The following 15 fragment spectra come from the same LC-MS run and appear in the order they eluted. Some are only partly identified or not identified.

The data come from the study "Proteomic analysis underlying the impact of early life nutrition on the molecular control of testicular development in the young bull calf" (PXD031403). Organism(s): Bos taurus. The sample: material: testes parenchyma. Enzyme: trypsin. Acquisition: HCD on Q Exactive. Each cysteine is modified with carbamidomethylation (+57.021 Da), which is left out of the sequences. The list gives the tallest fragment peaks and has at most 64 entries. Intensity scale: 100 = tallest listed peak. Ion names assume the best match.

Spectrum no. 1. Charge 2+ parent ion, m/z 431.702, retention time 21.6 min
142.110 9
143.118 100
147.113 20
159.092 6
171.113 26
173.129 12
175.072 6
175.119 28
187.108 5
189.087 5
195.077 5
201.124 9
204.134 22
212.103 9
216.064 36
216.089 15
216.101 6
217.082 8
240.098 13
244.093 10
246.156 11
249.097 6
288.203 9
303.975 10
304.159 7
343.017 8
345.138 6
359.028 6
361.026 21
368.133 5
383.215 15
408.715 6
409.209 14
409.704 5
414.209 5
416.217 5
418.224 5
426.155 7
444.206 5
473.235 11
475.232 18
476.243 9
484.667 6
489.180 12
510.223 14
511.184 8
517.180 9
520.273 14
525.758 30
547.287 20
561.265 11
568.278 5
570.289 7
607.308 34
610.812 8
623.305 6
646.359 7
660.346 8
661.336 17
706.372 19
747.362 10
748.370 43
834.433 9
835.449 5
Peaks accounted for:
| m/z | ion |
|---|---|
| 147.113 | y1 +K |
| 510.223 | y4 +SEM(ox) |
| 623.305 | y5 +L |
| 240.098 | b2 +(pyro)-QQ |
| 212.103 | a2 |
Peptide: (pyro)-QQLSEM(ox)K, 0.90
Residues whose order the peaks leave open: Q1-Q2, S4-M6
Likely interfering peptide: AGLTDQVSHHAR, 3+, precursor 431.22. Ions: y1 175.119, y2 246.156, y3 383.215, y4 520.273, y5 607.308, y6 706.372, y7 834.433

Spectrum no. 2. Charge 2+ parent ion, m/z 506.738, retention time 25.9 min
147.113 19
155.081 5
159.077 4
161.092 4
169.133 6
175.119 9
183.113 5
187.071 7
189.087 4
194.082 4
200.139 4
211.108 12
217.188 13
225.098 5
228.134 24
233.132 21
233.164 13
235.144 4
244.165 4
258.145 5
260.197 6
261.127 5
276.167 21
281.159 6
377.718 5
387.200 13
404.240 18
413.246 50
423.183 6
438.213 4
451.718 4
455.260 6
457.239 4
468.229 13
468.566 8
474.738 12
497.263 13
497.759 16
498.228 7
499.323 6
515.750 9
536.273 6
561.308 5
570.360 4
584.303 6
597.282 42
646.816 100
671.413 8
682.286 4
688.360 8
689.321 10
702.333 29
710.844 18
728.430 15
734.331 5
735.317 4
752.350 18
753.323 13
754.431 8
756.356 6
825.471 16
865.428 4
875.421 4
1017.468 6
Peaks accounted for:
| m/z | ion |
|---|---|
| 147.113 | y1 +K |
| 423.183 | y3 +M(ox)E |
| 536.273 | y4 +I |
| 752.350 | y6 +SE |
| 865.428 | y7 +L |
| 261.127 | b2 +M(ox)L |
| 258.145 | y2-H2O |
| 734.331 | y6-H2O |
| 735.317 | y6-NH3 |
| 233.132 | a2 |
| 474.738 | precursor-CH4SO++ |
| 498.228 | precursor-NH3++ |
Peptide: M(ox)LSEIM(ox)EK, 0.90
Residues whose order the peaks leave open: S3-E4, M6-E7

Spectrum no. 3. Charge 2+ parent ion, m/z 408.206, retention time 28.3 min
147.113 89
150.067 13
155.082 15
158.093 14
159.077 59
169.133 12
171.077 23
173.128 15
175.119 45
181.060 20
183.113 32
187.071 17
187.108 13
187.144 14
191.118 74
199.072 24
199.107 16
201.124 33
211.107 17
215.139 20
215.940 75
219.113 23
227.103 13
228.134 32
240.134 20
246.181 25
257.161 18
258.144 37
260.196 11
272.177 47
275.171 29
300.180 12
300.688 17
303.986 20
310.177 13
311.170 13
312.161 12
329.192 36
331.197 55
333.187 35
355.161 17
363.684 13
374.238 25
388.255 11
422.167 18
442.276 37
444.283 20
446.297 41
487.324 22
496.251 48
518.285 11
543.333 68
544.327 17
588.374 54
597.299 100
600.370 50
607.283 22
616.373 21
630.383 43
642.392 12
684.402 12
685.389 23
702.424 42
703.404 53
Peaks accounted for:
| m/z | ion |
|---|---|
| 175.119 | y1 +R |
| 333.187 | y3 +GT |
| 496.251 | y4 +Y |
| 597.299 | y5 +T |
| 219.113 | b2 +AF |
| 158.093 | y1-NH3 |
| 363.684 | y6-H2O++ |
| 191.118 | a2 |
Peptide: AFTYGTR, 0.95
Residues whose order the peaks leave open: A1-F2, G5-T6

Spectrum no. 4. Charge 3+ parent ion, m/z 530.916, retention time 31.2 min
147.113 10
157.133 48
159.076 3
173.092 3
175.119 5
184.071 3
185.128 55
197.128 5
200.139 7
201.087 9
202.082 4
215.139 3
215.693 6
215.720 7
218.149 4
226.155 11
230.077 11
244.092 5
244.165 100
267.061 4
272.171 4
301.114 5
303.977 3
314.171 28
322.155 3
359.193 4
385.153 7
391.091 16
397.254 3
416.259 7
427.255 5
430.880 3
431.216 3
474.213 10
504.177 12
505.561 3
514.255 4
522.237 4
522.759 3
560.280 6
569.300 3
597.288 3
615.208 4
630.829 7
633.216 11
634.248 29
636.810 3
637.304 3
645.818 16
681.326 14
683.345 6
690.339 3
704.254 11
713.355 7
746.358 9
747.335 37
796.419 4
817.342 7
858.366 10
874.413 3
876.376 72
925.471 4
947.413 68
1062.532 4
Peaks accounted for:
| m/z | ion |
|---|---|
| 147.113 | y1 +K |
| 397.254 | y3 +HL |
| 569.300 | y5 +GD |
| 683.345 | y6 +N |
| 796.419 | y7 +I |
| 925.471 | y8 +E |
| 1062.532 | y9 +H |
| 597.288 | y10++ +M |
| 645.818 | y11++ +P |
| 430.880 | y11+++ |
| 681.326 | y12++ +A |
| 230.077 | b2 +ND |
| 301.114 | b3 +A |
| 522.759 | y9-H2O++ |
| 636.810 | y11-H2O++ |
| 637.304 | y11-NH3++ |
| 202.082 | a2 |
| 431.216 | y11+++ iso1 |
Peptide: NDAPMHEINGDHLK, 0.90
Residues whose order the peaks leave open: N1-D2, G10-D11, H12-L13
Likely interfering peptide: IAELCDDPK, 2+, precursor 530.75. Ions: b2 185.128, y2 244.165, b3 314.171, y3 359.193, b4 427.255, y5 634.248, y6 747.335, b7 817.342, y7 876.376, y8 947.413

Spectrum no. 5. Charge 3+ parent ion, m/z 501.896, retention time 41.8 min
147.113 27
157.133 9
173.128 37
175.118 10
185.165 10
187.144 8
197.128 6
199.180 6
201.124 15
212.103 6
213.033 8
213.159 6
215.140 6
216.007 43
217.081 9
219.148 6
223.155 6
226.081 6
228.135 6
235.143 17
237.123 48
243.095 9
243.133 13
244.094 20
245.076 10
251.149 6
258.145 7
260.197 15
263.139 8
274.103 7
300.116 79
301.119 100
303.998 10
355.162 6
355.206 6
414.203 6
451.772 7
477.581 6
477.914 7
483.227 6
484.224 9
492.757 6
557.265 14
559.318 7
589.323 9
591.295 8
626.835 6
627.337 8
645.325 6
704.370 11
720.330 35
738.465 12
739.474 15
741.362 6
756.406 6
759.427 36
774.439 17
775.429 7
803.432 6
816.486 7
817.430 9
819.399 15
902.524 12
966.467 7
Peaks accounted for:
| m/z | ion |
|---|---|
| 147.113 | y1 +K |
| 355.206 | y3 +HA |
| 557.265 | y5 +SD |
| 720.330 | y6 +Y |
| 819.399 | y7 +V |
| 966.467 | y8 +F |
| 201.124 | y2-NH3 |
| 237.123 | a2 |
Peptide: TYGSEFVYSDHAK, 0.99
Residues whose order the peaks leave open: T1-E5, S9-D10, H11-A12

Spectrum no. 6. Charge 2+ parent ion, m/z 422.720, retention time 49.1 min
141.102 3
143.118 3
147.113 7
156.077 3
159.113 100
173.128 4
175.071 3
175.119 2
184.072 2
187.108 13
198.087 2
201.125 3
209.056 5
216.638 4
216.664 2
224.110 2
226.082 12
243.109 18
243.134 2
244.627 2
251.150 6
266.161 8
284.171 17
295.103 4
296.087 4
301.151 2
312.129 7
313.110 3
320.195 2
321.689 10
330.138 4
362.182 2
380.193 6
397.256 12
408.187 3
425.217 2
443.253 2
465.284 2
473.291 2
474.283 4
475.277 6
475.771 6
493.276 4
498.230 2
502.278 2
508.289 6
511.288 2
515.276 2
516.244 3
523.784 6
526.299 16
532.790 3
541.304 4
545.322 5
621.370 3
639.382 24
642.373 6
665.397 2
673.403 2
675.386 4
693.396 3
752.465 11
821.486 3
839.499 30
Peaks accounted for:
| m/z | ion |
|---|---|
| 175.119 | y1 +R |
| 474.283 | y3 +LW |
| 545.322 | y4 +A |
| 642.373 | y5 +P |
| 321.689 | y5++ |
| 175.071 | a2 |
Peptide: DSPALWR, 0.90
Residues whose order the peaks leave open: D1-S2, L5-W6
Likely interfering peptide: SVNQSLLELHK, 3+, precursor 423.24. Ions: y1 147.113, b2 187.108, y2 284.171, b3 301.151, y3 397.256, b5 516.244, y4 526.299, y5 639.382, y6 752.465, y7 839.499

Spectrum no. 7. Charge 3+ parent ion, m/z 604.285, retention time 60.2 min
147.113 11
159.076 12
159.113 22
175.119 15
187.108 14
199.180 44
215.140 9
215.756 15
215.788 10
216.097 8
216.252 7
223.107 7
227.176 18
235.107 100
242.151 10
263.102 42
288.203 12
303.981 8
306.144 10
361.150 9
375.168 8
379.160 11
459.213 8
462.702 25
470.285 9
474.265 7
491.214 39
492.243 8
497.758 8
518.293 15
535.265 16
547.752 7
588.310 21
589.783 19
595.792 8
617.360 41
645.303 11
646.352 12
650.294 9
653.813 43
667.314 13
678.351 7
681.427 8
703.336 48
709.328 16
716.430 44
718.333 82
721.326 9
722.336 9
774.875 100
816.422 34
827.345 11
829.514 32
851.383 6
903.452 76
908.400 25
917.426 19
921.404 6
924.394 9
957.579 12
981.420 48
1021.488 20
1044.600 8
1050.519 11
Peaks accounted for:
| m/z | ion |
|---|---|
| 175.119 | y1 +R |
| 535.265 | y4 +TVC |
| 650.294 | y5 +D |
| 721.326 | y6 +A |
| 921.404 | y8 +AE |
| 589.783 | y10++ +TR |
| 653.813 | y11++ +Q |
| 718.333 | y12++ +E |
| 774.875 | y13++ +L |
| 263.102 | b2 +DF |
| 645.303 | y11-NH3++ |
| 709.328 | y12-H2O++ |
| 235.107 | a2 |
Peptide: DFLEQTRAEADTVCR, 0.99
Residues whose order the peaks leave open: D1-F2, T6-R7, A8-E9, T12-C14
Likely interfering peptide: YSQLVVETIR, 2+, precursor 604.34. Ions: y2 288.203, b3 379.160, b4 492.243, y4 518.293, y5 617.360, y6 716.430, y7 829.514, y8 957.579, y9 1044.600

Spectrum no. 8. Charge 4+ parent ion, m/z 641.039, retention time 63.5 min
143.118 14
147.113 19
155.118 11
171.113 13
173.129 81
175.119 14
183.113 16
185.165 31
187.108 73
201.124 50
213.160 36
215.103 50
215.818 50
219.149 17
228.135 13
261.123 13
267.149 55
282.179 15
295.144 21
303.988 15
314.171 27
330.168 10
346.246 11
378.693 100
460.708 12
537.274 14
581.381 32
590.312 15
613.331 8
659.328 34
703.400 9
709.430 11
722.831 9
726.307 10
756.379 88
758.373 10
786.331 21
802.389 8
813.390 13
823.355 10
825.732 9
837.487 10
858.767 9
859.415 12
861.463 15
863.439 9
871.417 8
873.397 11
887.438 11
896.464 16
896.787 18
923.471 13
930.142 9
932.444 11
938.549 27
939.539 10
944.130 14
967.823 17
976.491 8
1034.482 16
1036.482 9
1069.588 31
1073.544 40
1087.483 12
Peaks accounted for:
| m/z | ion |
|---|---|
| 175.119 | y1 +R |
| 659.328 | y5 |
| 330.168 | y5++ |
| 756.379 | y6 +P |
| 378.693 | y6++ |
| 871.417 | y7 +D |
| 1087.483 | y9 +SE |
| 722.831 | y12++ +PPY |
| 295.144 | b2 +FF |
| 267.149 | a2 |
Peptide: FFLSDGHESPPPYSEDPPYSHR, 0.90
Residues whose order the peaks leave open: L3-P10, P11-Y13, S14-E15, P18-H21

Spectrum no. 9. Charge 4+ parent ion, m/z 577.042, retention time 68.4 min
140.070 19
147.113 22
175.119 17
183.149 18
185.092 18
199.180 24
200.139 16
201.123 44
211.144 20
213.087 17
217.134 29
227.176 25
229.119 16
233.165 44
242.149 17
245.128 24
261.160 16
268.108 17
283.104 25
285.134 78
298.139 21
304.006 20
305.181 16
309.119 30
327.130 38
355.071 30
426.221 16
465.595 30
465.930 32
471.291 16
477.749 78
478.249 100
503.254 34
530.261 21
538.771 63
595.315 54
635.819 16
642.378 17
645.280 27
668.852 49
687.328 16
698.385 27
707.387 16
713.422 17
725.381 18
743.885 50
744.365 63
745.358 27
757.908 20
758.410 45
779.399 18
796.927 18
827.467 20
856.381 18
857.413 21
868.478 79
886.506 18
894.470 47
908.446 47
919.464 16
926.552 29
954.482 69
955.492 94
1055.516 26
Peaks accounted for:
| m/z | ion |
|---|---|
| 175.119 | y1 +R |
| 426.221 | y3 +NH |
| 503.254 | y9++ |
| 538.771 | y10++ +A |
| 595.315 | y11++ +L |
| 668.852 | y12++ +F |
| 725.381 | y13++ +L |
| 856.381 | b10 |
| 530.261 | y10-NH3++ |
Peptide: AAEAGNEAAALFLATNGAHVNHR, 0.90
Residues whose order the peaks leave open: A1-A10, T15-V20, N21-H22

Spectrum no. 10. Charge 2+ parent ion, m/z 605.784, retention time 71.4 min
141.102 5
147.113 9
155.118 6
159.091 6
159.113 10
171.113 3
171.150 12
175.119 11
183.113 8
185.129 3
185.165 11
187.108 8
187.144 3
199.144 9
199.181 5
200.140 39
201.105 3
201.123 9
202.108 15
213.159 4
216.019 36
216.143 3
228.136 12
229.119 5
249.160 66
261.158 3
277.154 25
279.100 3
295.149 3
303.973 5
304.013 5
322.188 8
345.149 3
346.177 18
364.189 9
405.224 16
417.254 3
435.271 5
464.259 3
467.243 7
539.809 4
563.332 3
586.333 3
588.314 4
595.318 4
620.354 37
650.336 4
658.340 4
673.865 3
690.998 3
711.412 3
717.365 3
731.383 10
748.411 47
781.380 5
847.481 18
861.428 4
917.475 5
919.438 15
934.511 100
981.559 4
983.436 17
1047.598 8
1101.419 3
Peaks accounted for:
| m/z | ion |
|---|---|
| 147.113 | y1 +K |
| 464.259 | y4 +AM(ox)V |
| 650.336 | y5 +W |
| 781.380 | y6 +M |
| 983.436 | y8 +SD |
| 228.136 | b2 +NI |
| 919.438 | y8-CH4SO |
| 200.140 | a2 |
| 159.091 | immonium W |
Peptide: NISDMWAM(ox)VK, 0.90
Residues whose order the peaks leave open: N1-I2, S3-D4, A7-V9
Likely interfering peptide: YLSVQGQLFR, 2+, precursor 605.83. Ions: y1 175.119, b2 277.154, y2 322.188, b3 364.189, y3 435.271, y4 563.332, y5 620.354, y6 748.411, y7 847.481, y8 934.511, y9 1047.598

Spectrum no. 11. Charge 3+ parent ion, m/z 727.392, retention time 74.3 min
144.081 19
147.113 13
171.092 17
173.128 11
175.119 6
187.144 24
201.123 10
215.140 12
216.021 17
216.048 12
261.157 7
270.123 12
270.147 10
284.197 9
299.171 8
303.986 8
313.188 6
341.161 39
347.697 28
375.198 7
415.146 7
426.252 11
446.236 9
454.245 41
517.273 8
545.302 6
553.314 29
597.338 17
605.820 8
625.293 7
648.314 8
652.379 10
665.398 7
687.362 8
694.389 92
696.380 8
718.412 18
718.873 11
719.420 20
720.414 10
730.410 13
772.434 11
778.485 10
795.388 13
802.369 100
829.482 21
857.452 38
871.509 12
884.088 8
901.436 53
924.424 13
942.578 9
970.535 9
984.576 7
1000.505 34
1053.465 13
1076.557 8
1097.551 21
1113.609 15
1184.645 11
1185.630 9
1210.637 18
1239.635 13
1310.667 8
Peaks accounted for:
| m/z | ion |
|---|---|
| 175.119 | y1 +R |
| 597.338 | y5 |
| 299.171 | y5++ |
| 694.389 | y6 +P |
| 347.697 | y6++ |
| 857.452 | y7 +Y |
| 970.535 | y8 +I |
| 718.412 | y13++ |
| 1097.551 | b11 |
| 1210.637 | b12 +I |
| 605.820 | b12++ |
| 415.146 | b4-H2O |
| 924.424 | b9-NH3 |
| 284.197 | int. GII |
| 313.188 | int. PSK |
Peptide: EDSTPSKPVVGIIYPPPEVR, 0.90
Residues whose order the peaks leave open: E1-K7, P8-G11, P16-V19
Likely interfering peptide: LSSLEEFMAANNK, 2+, precursor 727.35. Ions: y1 147.113, b2 201.123, y2 261.157, y3 375.198, y4 446.236, y5 517.273, y6 648.314, y9 1053.465

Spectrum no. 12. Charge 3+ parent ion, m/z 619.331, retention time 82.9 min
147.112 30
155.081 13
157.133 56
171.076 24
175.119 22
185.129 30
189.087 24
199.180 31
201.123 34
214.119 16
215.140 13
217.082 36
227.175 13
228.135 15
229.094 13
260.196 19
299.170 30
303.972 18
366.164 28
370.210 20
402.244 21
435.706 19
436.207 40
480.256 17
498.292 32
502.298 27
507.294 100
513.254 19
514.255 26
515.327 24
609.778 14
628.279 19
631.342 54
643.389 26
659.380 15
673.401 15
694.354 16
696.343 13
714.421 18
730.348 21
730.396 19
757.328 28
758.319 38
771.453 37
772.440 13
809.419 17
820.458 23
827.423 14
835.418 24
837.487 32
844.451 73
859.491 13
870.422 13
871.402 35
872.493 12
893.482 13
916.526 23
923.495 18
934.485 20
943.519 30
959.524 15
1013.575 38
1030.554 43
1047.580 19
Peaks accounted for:
| m/z | ion |
|---|---|
| 147.112 | y1 +K |
| 260.196 | y2 +L |
| 835.418 | y7 |
| 934.485 | y8 +V |
| 1047.580 | y9 +L |
| 820.458 | y14++ |
| 217.082 | b2 +TD |
| 696.343 | b6 |
| 809.419 | b7 +I |
| 1030.554 | y9-NH3 |
| 189.087 | a2 |
Peptide: TDLTQHILVDDVM(ox)VLK, 0.90
Residues whose order the peaks leave open: T1-D2, L3-H6, D10-V14
Likely interfering peptide: ALNALNNLSVNVENQIK, 3+, precursor 618.67. Ions: b2 185.129, b3 299.170, b4 370.210, y4 502.298, y5 631.342, y7 844.451, y8 943.519

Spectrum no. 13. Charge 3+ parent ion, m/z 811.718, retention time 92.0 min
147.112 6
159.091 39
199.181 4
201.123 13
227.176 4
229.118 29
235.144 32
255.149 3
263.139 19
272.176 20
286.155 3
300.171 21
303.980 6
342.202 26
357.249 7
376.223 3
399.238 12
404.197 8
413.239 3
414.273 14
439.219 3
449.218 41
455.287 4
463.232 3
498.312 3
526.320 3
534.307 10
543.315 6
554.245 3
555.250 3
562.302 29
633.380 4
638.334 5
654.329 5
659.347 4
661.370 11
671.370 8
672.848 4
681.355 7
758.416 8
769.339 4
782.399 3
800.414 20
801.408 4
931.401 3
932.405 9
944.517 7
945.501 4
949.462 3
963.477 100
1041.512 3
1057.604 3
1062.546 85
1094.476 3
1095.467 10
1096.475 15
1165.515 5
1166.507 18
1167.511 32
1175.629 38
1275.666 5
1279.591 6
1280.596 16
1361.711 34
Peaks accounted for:
| m/z | ion |
|---|---|
| 659.347 | y5 |
| 758.416 | y6 +V |
| 944.517 | y8 +SV |
| 1057.604 | y9 +L |
| 286.155 | y2-H2O |
| 399.238 | y3-H2O |
Peptide: AQEACGPLEM(ox)DSALSVVQNLER, 0.60
Likely interfering peptide: YVWLVYEQEGPLK, 2+, precursor 812.43. Ions: y1 147.112, b2 263.139, y3 357.249, y4 414.273, b3 449.218, y5 543.315, b4 562.302, b5 661.370, y6 671.370, y7 800.414, y8 963.477, y9 1062.546, y10 1175.629, y11 1361.711

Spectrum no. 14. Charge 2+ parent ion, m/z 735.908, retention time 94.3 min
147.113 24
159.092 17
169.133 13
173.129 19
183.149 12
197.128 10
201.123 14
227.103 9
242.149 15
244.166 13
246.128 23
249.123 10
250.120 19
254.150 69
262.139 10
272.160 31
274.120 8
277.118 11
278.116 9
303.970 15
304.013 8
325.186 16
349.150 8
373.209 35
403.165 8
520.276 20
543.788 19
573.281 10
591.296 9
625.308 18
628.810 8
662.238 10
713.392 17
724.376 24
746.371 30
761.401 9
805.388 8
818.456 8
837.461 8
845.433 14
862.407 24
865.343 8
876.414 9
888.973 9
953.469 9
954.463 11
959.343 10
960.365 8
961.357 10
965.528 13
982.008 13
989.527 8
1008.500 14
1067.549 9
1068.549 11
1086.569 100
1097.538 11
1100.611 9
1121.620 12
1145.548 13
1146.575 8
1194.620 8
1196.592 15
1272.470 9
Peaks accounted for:
| m/z | ion |
|---|---|
| 147.113 | y1 +K |
| 262.139 | y2 +D |
| 591.296 | y5 +DLT |
| 761.401 | y7 +AV |
| 1086.569 | y10 +PLD |
| 543.788 | y10++ |
| 272.160 | b3 +GTL |
| 573.281 | y5-H2O |
| 1068.549 | y10-H2O |
| 254.150 | b3-H2O |
| 244.166 | a3 |
Peptide: GTLLPLDAVDLTDK, 0.99
Residues whose order the peaks leave open: G1-L3, P5-D7, A8-V9, D10-T12

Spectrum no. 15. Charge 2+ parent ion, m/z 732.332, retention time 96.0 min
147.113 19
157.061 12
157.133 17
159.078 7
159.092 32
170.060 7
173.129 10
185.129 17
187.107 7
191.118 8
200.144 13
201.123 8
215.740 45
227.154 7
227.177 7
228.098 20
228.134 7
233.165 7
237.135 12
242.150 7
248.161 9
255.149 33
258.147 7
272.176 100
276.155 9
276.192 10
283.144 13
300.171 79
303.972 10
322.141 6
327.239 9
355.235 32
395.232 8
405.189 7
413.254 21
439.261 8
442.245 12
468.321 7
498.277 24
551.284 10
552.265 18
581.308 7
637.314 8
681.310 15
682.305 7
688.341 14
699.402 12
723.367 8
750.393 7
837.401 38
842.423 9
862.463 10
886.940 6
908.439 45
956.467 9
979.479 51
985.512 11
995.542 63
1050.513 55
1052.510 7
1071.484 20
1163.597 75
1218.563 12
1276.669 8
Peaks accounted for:
| m/z | ion |
|---|---|
| 147.113 | y1 +K |
| 248.161 | y2 +T |
| 395.232 | y3 +F |
| 581.308 | y4 +W |
| 842.423 | y6 +FN |
| 956.467 | y7 +N |
| 1071.484 | y8 +D |
| 1218.563 | y9 +F |
| 157.061 | b2-H2O |
| 228.098 | b3-H2O |
| 159.092 | immonium W |
Peptide: SSAFDNFNWFTK, 0.90
Residues whose order the peaks leave open: S1-A3, F7-N8
Likely interfering peptide: WLLAAAGVEFEEK, 2+, precursor 731.88. Ions: y2 276.155, b2 300.171, b3 413.254, y4 552.265, y5 681.310, y7 837.401, y8 908.439, y9 979.479, y10 1050.513, y11 1163.597